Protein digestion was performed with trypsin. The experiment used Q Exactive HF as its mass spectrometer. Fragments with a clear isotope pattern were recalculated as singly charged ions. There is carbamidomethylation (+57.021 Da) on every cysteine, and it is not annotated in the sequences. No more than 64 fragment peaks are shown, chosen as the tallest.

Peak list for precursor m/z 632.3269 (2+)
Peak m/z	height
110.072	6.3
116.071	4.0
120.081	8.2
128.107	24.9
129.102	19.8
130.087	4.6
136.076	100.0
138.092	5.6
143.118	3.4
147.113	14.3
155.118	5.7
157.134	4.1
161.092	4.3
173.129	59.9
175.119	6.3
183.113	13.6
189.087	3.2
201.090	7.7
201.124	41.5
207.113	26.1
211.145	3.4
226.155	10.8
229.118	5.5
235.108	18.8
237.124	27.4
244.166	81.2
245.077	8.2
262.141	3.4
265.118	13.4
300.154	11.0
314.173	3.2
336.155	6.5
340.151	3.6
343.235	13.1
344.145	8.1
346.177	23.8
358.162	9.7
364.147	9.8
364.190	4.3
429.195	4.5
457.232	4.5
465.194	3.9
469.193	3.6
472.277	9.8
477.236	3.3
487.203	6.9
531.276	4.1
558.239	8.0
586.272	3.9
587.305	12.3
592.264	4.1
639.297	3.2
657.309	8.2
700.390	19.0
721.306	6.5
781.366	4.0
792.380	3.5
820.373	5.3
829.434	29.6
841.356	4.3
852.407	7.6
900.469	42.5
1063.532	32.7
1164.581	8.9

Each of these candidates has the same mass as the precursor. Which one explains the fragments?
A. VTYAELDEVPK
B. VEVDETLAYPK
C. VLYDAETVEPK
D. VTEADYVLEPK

A, VTYAELDEVPK.

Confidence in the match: 0.99
Annotation:
ion	m/z
y1	147.113
y2	244.166
y3	343.235
y4	472.277
y5	587.305
y6	700.390
y7	829.434
y8	900.469
y9	1063.532
y10	1164.581
b2	201.124
b3	364.190
b7	792.380
y1-H2O	129.102
y1-NH3	130.087
y2-H2O	226.155
b2-H2O	183.113
b3-H2O	346.177
a2	173.129
YA-CO internal	207.113
LD internal	229.118
YA internal	235.108
TY-CO internal	237.124
DE internal	245.077
TY internal	265.118
AEL internal	314.173
TYA internal	336.155
ELD-H2O internal	340.151
DEV internal	344.145
ELD internal	358.162
LDEV internal	457.232
YAEL internal	477.236
ELDE internal	487.203
imm(Y)	136.076